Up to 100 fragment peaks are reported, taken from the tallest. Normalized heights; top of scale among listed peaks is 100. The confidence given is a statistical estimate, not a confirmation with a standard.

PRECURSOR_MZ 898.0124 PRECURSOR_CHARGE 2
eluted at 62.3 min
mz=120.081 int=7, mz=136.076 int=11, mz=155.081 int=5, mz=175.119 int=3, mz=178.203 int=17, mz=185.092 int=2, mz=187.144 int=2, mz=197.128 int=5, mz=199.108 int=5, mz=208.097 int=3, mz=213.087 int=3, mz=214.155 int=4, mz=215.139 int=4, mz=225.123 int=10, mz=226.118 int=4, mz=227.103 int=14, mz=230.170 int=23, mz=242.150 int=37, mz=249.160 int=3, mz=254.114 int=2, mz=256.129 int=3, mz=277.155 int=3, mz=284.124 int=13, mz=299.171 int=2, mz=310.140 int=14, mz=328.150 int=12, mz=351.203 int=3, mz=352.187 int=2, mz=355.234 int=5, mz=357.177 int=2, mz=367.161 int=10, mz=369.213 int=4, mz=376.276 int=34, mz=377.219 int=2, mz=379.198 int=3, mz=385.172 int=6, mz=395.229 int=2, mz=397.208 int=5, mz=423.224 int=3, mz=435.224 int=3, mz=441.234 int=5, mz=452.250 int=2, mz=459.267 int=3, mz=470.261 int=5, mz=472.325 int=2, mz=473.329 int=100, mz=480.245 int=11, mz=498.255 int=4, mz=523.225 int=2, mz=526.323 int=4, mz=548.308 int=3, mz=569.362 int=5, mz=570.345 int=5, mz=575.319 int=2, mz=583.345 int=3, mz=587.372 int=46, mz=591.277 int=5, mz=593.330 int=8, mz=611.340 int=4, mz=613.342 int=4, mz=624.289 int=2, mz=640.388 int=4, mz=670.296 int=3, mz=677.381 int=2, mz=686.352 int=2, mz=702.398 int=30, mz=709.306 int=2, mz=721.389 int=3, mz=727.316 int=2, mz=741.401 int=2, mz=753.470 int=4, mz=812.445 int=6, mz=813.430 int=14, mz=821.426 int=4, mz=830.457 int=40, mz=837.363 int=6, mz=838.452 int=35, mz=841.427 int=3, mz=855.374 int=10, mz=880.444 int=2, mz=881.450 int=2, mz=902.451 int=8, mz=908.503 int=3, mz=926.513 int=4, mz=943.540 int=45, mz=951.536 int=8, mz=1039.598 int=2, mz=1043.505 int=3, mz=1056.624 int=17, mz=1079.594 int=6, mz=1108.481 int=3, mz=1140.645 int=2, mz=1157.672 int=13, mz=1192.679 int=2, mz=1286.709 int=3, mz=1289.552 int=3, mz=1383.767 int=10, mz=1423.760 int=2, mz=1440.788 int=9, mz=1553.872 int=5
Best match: LQLGPETLLQDNPK(+229.16)
Chance of being right: 0.99
Not ruled out: none close
PTMs: a TMT 6/10/11-plex tag on K14
Precursor mass error: +0.7 ppm
Share of listed intensity explained: 68%
Bond coverage: 12 of 13
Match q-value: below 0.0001
Residues whose order the peaks leave open: L1-Q2
Identified fragments: {"155.081": "GP internal", "187.144": "TL-CO internal", "197.128": "TL-H2O internal", "199.108": "PE-CO internal", "214.155": "a2", "215.139": "TL internal", "225.123": "b2-NH3", "227.103": "PE internal", "230.170": "cleaved tag", "242.150": "b2", "284.124": "GPE internal", "299.171": "QLG internal", "310.140": "PET-H2O internal", "328.150": "PET internal", "355.234": "b3", "357.177": "LQD internal", "376.276": "y1", "385.172": "GPET internal", "395.229": "b4-NH3", "397.208": "LGPE internal", "441.234": "PETL internal", "470.261": "LLQD internal", "473.329": "y2", "569.362": "y3-H2O", "570.345": "y3-NH3", "587.372": "y3", "702.398": "y4", "721.389": "b7-H2O", "812.445": "y5-H2O", "813.430": "y5-NH3", "830.457": "y5", "926.513": "y6-NH3", "943.540": "y6", "1039.598": "y7-NH3", "1056.624": "y7", "1140.645": "y8-NH3", "1157.672": "y8", "1286.709": "y9", "1383.767": "y10", "1423.760": "y11-NH3", "1440.788": "y11", "1553.872": "y12"}

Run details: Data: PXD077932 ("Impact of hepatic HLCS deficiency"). The sample was sourced from Mus musculus. Experimental condition: run type: fraction series; material: liver; genotype: Hlcs floxed; time: 24 h fasted; tmt mix: eGFP-injected control and iCre-injected Hlcs liver knockout; fraction: 13. For digestion, trypsin was used. Run on Orbitrap Fusion Lumos, fragmented with HCD.